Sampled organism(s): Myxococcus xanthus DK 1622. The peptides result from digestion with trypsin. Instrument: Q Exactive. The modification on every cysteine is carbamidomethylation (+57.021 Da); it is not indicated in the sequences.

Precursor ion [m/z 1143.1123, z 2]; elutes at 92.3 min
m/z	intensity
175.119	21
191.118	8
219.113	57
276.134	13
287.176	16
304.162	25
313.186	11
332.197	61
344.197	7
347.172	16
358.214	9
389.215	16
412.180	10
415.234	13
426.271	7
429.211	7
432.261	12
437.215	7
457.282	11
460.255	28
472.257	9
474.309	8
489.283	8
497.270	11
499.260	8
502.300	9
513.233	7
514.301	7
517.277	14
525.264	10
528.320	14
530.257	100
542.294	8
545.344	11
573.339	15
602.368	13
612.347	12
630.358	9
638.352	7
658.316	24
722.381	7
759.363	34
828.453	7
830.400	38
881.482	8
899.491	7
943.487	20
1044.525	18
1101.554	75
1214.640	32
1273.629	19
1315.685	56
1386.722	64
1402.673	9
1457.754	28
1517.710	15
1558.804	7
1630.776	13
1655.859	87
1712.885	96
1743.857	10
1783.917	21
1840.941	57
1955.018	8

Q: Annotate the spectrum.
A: 175.119 (y(1)), 304.162 (y(2)), 530.257 (y(4)), 658.316 (y(5)), 759.363 (y(6)), 830.400 (y(7)), 943.487 (y(8)), 1044.525 (y(9)), 1101.554 (y(10)), 1214.640 (y(11)), 1315.685 (y(12)), 1386.722 (y(13)), 1457.754 (y(14)), 1558.804 (y(15)), 1655.859 (y(16)), 1712.885 (y(17)), 1783.917 (y(18)), 1840.941 (y(19)), 219.113 (b(2)), 332.197 (b(3)), 502.300 (b(5)), 573.339 (b(6)), 630.358 (b(7)), 899.491 (b(10)), 513.233 (y(4)-NH3), 612.347 (b(7)-H2O), 881.482 (b(10)-H2O), 191.118 (a(2)), 474.309 (a(5)), 545.344 (a(6)), 602.368 (a(7))

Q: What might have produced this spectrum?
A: FALLGAGPTAATLGTLATQPEER, very high

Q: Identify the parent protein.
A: Lipoprotein (MXAN_5700, Q1D0I5), residues 186 to 208.

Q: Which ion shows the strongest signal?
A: mz=530.257; ion=y(4); description=the last 4 residues (PEER), charge 1+

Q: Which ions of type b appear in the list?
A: b2, b3, b5, b6, b7 and b10.